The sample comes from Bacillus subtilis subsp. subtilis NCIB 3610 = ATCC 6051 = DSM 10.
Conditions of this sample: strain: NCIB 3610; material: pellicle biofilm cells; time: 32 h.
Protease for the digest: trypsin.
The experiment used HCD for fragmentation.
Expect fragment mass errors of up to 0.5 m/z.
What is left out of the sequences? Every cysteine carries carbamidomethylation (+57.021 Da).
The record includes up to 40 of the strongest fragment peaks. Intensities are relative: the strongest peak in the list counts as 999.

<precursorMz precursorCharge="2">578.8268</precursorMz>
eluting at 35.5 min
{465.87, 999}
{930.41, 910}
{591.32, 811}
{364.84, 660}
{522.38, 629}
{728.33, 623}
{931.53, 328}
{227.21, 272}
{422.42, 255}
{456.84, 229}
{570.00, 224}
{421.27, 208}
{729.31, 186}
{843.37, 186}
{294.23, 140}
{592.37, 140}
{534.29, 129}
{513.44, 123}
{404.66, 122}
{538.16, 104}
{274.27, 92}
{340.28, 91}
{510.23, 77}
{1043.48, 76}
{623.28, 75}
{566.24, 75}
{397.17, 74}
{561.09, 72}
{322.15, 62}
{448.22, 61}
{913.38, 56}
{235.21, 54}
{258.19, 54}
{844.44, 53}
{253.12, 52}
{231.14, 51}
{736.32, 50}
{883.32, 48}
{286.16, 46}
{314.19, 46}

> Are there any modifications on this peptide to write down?
No modification to report.

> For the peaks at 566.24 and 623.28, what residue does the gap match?
The gap comes to 57.04. The residue that fits is glycine (G), residue mass 57.02.

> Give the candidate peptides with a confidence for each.
  LLSDHGIFVR	secure

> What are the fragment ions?
227.21 -> b2, 274.27 -> y2, 286.16 -> a3, 314.19 -> b3, 364.84 -> y6^2, 421.27 -> y3, 422.42 -> y7^2, 456.84 -> y8-H2O^2, 465.87 -> y8^2, 513.44 -> y9-H2O^2, 522.38 -> y9^2, 534.29 -> y4, 566.24 -> b5, 570.00 -> p-H2O^2, 591.32 -> y5, 592.37 -> y5 iso1, 623.28 -> b6, 728.33 -> y6, 729.31 -> y6 iso1, 736.32 -> b7, 843.37 -> y7, 844.44 -> y7 iso1, 883.32 -> b8, 913.38 -> y8-NH3, 930.41 -> y8, 931.53 -> y8 iso1, 1043.48 -> y9

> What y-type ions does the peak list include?
y2, y3, y4, y5, y6, y7, y8 and y9.

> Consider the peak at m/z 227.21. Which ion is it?
m/z 227.21 is assigned as b2, that is, the first 2 residues (LL), charge 1+.